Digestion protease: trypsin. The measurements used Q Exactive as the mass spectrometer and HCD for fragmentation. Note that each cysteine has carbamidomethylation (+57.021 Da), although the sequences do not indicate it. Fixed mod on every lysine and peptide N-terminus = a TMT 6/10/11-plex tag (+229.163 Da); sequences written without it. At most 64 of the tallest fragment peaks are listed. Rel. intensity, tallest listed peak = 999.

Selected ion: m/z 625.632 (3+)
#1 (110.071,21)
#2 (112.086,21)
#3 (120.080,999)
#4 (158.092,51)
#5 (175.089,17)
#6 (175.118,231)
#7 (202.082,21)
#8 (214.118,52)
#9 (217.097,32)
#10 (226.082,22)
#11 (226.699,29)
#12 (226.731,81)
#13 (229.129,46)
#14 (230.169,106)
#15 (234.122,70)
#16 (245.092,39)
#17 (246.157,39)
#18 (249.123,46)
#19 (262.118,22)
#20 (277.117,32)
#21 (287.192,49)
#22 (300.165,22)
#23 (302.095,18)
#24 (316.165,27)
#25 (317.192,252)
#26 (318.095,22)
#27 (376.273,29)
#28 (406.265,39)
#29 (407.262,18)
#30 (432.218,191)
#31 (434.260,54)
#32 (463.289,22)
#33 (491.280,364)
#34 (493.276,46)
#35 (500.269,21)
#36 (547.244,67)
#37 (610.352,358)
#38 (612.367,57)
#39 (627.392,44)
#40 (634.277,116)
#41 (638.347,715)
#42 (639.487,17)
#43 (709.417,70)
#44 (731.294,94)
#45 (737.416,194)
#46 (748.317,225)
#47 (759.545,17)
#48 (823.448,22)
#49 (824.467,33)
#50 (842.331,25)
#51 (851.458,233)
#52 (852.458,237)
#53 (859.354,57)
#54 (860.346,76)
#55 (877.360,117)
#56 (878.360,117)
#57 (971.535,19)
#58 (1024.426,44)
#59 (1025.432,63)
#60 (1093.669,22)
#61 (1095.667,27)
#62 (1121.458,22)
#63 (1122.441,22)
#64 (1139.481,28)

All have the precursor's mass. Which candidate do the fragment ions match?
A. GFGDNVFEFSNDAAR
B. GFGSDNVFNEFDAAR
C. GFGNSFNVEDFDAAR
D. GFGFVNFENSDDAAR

D
The counts of b and y ions that match are 7 for A, 7 for B, 7 for C and 15 for D.

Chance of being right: 0.99
Annotated peaks:
mz,ion
120.080,imm F
638.347,b4+
491.280,b3+
610.352,a4+
317.192,y3+
852.458,b6+ M+1
851.458,b6+
175.118,y1+
748.317,y7+
737.416,b5+
432.218,y4+
878.360,y8+ M+1
877.360,y8+
634.277,y6+
230.169,cleaved tag
731.294,y7-NH3+
234.122,internal NF-CO
709.417,a5+
547.244,y5+
859.354,y8-H2O+
434.260,b2+
214.118,internal VN
158.092,y1-NH3+
287.192,b1+
249.123,internal FE-CO
229.129,y2-NH3+
1024.426,y9+
246.157,y2+
406.265,a2+
277.117,internal FE
318.095,internal SDD
463.289,a3+
262.118,internal NF
300.165,y3-NH3+
112.086,imm R-NH3
202.082,internal NS
407.262,a2+ M+1
302.095,internal DDA